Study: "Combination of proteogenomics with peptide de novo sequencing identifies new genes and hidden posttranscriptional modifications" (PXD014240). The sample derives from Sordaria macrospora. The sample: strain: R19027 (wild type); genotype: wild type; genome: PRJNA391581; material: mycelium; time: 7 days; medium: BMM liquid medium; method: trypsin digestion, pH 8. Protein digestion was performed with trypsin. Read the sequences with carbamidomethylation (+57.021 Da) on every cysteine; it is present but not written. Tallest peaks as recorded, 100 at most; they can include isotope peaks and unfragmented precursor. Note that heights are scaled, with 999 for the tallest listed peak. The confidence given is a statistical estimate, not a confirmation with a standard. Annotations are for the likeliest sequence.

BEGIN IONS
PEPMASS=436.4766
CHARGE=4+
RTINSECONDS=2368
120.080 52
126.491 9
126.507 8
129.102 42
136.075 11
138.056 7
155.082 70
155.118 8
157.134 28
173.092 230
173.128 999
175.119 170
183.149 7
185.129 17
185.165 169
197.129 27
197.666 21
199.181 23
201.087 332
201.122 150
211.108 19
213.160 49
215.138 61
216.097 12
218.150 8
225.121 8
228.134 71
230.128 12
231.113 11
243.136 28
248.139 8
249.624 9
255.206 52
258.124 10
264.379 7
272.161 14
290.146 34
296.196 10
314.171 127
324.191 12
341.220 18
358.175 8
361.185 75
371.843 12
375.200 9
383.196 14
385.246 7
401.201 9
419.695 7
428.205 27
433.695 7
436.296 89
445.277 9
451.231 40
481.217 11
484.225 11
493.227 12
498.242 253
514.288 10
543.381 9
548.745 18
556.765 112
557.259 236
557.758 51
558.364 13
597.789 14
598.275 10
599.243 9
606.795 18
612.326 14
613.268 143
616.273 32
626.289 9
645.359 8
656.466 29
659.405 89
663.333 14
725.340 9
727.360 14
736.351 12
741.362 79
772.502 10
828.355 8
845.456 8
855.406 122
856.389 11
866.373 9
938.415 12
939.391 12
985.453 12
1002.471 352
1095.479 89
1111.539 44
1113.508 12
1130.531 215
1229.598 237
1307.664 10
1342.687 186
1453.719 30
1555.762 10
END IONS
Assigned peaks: 173.13 (a2+), 1002.47 (y8+), 201.09 (internal AE), 498.24 (y4+), 1229.60 (y10+), 557.26 (y9-NH3++), 173.09 (internal AE-CO), 1130.53 (y9+), 1342.69 (y11+), 175.12 (y1+), 185.17 (internal LV-CO), 201.12 (b2+), 613.27 (y5+), 314.17 (internal LAE), 855.41 (y7+), 556.77 (y9-H2O++), 741.36 (y6+), 361.19 (y3+), 228.13 (internal VQ), 215.14 (internal EL-CO), 120.08 (F immonium), 557.76 (y9-NH3++ iso1), 213.16 (internal LV), 290.15 (y2+), 243.14 (internal EL), 157.13 (internal LA-CO), 428.21 (y7++), 341.22 (internal LVQ), 606.80 (y10-NH3++), 185.13 (internal LA), 727.36 (y12-H2O++), 383.20 (b4-H2O+), 663.33 (y11-NH3++), 272.16 (b3+), 1113.51 (y9-NH3+), 985.45 (y8-NH3+), 493.23 (y8-NH3++), 481.22 (y4-NH3+), 514.29 (b5+), 375.20 (internal VQF), 401.20 (b4+), 249.62 (y4++), 225.12 (internal EL-H2O), 419.70 (y7-NH3++)
Peptide: SLAELVQFNKDHADR
Estimated confidence: 99%
Modified residues: none | Molecular formula: C75H119N23O25 | Theoretical neutral mass: 1741.8747 Da | Precursor mass error: +1.5 ppm | Bonds covered: 13 of 14 | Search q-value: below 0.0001 | Protein: Amidase domain-containing protein (SMACR_07005, A0A8S8ZT19) | Residues: 445-459 | Organism: Sordaria macrospora | Residues the ladder does not order: S1-L2